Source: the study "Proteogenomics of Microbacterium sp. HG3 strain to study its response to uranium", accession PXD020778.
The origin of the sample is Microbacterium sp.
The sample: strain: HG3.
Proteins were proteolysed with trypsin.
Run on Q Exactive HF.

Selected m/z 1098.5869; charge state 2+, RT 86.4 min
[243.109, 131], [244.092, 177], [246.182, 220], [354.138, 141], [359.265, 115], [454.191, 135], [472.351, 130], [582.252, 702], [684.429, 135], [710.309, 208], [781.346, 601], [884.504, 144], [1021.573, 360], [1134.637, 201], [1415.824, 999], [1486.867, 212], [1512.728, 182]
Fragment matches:
ion	m/z
y2 +VK	246.18
y3 +L	359.27
y4 +L	472.35
y6 +PD	684.43
y8 +AE	884.50
y9 +H	1021.57
y10 +L	1134.64
y13 +PAL	1415.82
y14 +A	1486.87
b4	454.19
b5 +Q	582.25
b6 +Q	710.31
b7 +A	781.35
b14	1512.73
int. NQ	243.11
int. EN	244.09
ID: (-17.03)-QVENQQAPALLHAEPDLLVK
Assignment confidence: 0.99
Mods: cyclisation to pyroglutamate on the N-terminus
Molecular formula: C98H158N26O31
Theoretical neutral mass: 2195.1586 Da
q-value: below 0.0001
Precursor neutral mass: 2195.159 Da